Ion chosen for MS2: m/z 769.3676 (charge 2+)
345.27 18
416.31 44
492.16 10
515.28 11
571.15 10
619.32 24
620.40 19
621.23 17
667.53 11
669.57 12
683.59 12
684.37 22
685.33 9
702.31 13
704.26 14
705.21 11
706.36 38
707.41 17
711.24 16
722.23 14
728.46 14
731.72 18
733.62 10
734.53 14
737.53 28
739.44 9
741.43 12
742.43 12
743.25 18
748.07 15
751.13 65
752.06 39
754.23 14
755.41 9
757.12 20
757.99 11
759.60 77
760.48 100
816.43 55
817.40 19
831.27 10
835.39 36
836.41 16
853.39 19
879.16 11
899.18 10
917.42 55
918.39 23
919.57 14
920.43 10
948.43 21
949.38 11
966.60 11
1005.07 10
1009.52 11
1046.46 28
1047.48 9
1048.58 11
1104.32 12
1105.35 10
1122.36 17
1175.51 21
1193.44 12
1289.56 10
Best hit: M[Oxidation]TNEETGPFVAGLR, secure
Modifications: oxidation on M1; Elemental formula: C65H104N18O23S; Error: -2.3 ppm; Intensity explained: 42%; Measured neutral mass: 1536.721 Da
Annotation: y3 345.27 | y4 416.31 | b4 492.16 | y5 515.28 | b6-H2O 704.26 | b6 722.23 | y7-NH3 742.43 | y7 759.60 | precursor-H2O^2 760.48 | y8 816.43 | y8 isotope 817.40 | y9 917.42 | y9 isotope 918.39 | y10 1046.46 | y10 isotope 1047.48 | b10 1122.36 | y11 or b11-H2O 1175.51 | b11 1193.44 | y12 1289.56

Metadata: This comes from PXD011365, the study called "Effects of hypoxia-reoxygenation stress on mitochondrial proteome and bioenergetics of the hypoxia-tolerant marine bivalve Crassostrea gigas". This one is from Magallana gigas. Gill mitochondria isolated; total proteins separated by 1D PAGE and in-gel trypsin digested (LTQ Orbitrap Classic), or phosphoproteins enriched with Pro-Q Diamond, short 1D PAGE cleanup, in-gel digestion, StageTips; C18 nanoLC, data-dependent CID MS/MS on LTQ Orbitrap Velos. Experimental condition: material: gill mitochondria; extract: phosphoprotein-enriched mitochondrial proteins. enzyme=trypsin. Low-resolution MS/MS; allow 0.5 m/z on fragment masses.